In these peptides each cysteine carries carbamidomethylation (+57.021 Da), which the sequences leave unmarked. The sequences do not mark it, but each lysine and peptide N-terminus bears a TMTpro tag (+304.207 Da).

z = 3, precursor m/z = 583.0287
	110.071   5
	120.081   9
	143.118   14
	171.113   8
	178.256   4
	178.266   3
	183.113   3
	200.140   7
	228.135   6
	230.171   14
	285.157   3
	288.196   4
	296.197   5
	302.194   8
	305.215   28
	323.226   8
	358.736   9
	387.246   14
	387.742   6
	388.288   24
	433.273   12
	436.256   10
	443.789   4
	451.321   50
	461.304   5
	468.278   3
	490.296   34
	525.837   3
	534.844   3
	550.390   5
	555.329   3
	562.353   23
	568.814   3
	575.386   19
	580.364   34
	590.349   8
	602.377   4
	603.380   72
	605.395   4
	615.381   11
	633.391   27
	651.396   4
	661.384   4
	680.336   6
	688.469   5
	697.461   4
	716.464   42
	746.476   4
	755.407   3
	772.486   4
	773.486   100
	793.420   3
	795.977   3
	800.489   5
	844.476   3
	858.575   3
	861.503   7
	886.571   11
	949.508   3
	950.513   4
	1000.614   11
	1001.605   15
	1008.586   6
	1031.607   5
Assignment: QGLLGIN[Ammonia-loss]IAEK, probability 65%; alternatively none of these, probability 35%
Ion assignments: y1+ +K (451.321); y2+ +E (580.364); y3+ +A (651.396); y5+ +N[Ammonia-loss]I (861.503); y7+ +GI (1031.607); b1+ +Q (433.273); b2+ +G (490.296); b3+ +L (603.380); b4+ +L (716.464); b5+ +G (773.486); b6+ +I (886.571); y2-H2O+ (562.353); y3-H2O+ (633.391); y4-H2O+ (746.476); y5-NH3+ (844.476); a3+ (575.386); a4+ (688.469); a6+ (858.575); int. GL-CO (143.118); int. GL (171.113); cleaved tag (305.215)

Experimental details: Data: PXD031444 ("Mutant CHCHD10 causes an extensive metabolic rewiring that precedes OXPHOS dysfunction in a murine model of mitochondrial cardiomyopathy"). Source species: Mus musculus. Cleavage enzyme: trypsin. Spectra were acquired by HCD fragmentation; the instrument was Orbitrap Fusion Lumos.